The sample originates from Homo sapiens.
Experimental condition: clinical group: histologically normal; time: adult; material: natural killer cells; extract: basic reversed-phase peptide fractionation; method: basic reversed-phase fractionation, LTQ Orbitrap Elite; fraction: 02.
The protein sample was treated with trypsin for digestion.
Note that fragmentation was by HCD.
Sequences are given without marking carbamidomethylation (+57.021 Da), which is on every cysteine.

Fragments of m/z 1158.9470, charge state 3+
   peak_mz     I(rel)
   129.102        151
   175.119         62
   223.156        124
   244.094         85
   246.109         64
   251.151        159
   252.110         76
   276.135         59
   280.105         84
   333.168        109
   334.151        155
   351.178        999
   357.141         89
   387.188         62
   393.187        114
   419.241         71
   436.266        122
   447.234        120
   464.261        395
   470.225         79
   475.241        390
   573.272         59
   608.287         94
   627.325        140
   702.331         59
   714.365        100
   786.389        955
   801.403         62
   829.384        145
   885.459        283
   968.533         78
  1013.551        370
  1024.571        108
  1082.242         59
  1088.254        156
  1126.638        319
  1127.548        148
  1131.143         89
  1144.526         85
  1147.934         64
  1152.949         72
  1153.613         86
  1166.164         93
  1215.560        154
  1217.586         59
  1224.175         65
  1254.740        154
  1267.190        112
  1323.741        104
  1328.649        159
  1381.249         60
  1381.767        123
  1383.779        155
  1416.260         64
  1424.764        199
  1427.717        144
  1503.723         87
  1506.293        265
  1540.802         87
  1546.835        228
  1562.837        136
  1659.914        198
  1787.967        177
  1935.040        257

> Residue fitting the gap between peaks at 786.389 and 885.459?
The separation is 99.070, consistent with valine (V) at residue mass 99.068.

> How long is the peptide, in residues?
Length: 29 residues.

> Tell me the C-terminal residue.
R, arginine.

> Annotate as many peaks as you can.
y1 +R 175.119; y3 +WN 475.241; y6 +PVD 786.389; y7 +V 885.459; y8 +K 1013.551; y9 +I 1126.638; y10 +K 1254.740; y11 +E 1383.779; y12 +Y 1546.835; y13 +L 1659.914; y14 +Q 1787.967; y15 +F 1935.040; y16++ +I 1024.571; y19++ +ALV 1166.164; y21++ +SD 1267.190; y22++ +L 1323.741; y23++ +D 1381.249; y24++ +S 1424.764; y25++ +Y 1506.293; y26++ +L 1562.837; b3 +VNH 351.178; b4 +L 464.261; b5 +Y 627.325; b7 +SD 829.384; b10 +LSD 1144.526; b11 +A 1215.560; b11++ 608.287; b12 +L 1328.649; b13 +V 1427.717; b14 +I 1540.802; y24-NH3++ 1416.260; b3-H2O 333.168; b3-NH3 334.151; b4-NH3 447.234; a4 436.266; precursor-H2O+++ 1152.949; int(HL-CO) 223.156; int(HL) 251.151; int(NH) 252.110; int(FQ) 276.135; int(LSDA) 387.188

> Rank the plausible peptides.
#1 VNHLYSDLSDALVIFQLYEKIKVPVDWNR	99%

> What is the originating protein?
Plastin-2 (LCP1, P13796), residues 413 to 441.